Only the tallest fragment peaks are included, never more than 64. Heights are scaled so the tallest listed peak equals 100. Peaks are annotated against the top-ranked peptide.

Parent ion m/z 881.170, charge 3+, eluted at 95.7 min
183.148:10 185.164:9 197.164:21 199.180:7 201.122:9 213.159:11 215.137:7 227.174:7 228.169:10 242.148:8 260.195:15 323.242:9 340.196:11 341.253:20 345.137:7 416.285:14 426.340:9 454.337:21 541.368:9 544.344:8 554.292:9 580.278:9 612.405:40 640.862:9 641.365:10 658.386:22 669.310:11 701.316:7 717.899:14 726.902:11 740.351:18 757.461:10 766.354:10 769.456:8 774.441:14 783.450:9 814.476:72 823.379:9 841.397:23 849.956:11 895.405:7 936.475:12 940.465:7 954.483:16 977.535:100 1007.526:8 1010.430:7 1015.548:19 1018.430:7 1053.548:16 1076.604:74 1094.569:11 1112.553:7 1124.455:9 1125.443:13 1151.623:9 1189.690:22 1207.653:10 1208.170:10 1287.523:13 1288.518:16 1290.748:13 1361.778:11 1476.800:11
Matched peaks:
| m/z | ion |
|---|---|
| 260.20 | y2 +LK |
| 416.29 | y4 +GV |
| 544.34 | y5 +Q |
| 658.39 | y6 +N |
| 757.46 | y7 +V |
| 814.48 | y8 +G |
| 977.54 | y9 +Y |
| 1076.60 | y10 +V |
| 1189.69 | y11 +I |
| 1290.75 | y12 +T |
| 1361.78 | y13 +A |
| 1476.80 | y14 +D |
| 1015.55 | y20++ |
| 1094.57 | y22++ +SA |
| 1207.65 | y24++ +II |
| 228.17 | b2 +KV |
| 341.25 | b3 +I |
| 454.34 | b4 +I |
| 541.37 | b5 +S |
| 612.41 | b6 +A |
| 640.86 | b13++ |
| 726.90 | b15++ +AT |
| 783.45 | b16++ +I |
| 641.37 | y6-NH3 |
| 323.24 | b3-H2O |
| 717.90 | b15-H2O++ |
| 774.44 | b16-H2O++ |
| 426.34 | a4 |
| 185.16 | internal VI-CO |
| 199.18 | internal II-CO |
| 201.12 | internal IS |
| 213.16 | internal VI |
| 215.14 | internal TI |
| 227.17 | internal II |
| 340.20 | internal PGGK |
| 554.29 | internal PGGKDV |
Likeliest peptide: KVIISAPGGKDVDATIVYGVNQGVLK
Est. probability: 99%
Explained intensity: 68% | Backbone bonds with an ion: 17 of 25 | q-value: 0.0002 | Order taken from the database: K1-V2, P7-V12, G23-V24, L25-K26

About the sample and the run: Protease: trypsin. MS instrument: Q Exactive Plus | fragmentation: HCD.